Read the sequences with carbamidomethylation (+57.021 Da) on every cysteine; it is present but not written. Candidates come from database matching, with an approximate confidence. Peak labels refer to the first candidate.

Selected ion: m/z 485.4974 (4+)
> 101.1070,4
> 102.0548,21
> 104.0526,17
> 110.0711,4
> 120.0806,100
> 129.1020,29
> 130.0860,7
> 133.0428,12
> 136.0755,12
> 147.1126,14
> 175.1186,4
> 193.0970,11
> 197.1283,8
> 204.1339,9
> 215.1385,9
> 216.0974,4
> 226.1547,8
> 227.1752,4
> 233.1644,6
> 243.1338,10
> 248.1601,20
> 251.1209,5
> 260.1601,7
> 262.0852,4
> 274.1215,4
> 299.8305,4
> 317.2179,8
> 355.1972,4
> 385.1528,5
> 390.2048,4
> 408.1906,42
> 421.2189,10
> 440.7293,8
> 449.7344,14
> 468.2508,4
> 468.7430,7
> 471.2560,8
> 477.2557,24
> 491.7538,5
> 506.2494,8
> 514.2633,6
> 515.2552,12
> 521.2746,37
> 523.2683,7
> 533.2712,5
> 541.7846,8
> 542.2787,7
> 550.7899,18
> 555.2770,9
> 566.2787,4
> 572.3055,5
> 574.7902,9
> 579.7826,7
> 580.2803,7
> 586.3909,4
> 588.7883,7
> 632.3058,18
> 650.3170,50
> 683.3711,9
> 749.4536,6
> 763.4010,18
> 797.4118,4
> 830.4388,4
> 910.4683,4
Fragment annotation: 147.1126 y1 | 248.1601 y2 | 408.1906 y3 | 521.2746 y4 | 650.3170 y5 | 763.4010 y6 | 910.4683 y7 | 226.1547 b2 | 355.1972 b3 | 555.2770 b5 | 683.3711 b6 | 797.4118 b7 | 449.7344 b8++ | 515.2552 b9++ | 588.7883 b10++ | 129.1020 y1-H2O | 130.0860 y1-NH3 | 632.3058 y5-H2O | 390.2048 b7-H2O++ | 440.7293 b8-H2O++ | 506.2494 b9-H2O++ | 579.7826 b10-H2O++ | 580.2803 b10-NH3++ | 101.1070 a1 | 215.1385 internal-LE-CO | 216.0974 internal-NT | 243.1338 internal-LE | 262.0852 internal-CT | 274.1215 internal-IC | 102.0548 immonium E | 104.0526 immonium M | 120.0806 immonium F | 133.0428 immonium C(cam)
Candidate: KPEEAKNTMFLEICTK
P(correct): 99%
Mods: only the fixed ones | Error: +0.7 ppm | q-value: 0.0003 | Measured neutral mass: 1937.960 Da | Order not fixed by the main ion series: K1-P2, E4-A5

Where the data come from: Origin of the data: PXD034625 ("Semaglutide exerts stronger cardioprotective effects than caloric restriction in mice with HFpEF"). This sample is of Mus musculus origin. Sample details: material: blood plasma. Proteolytic enzyme: trypsin. Peptides were fragmented with HCD.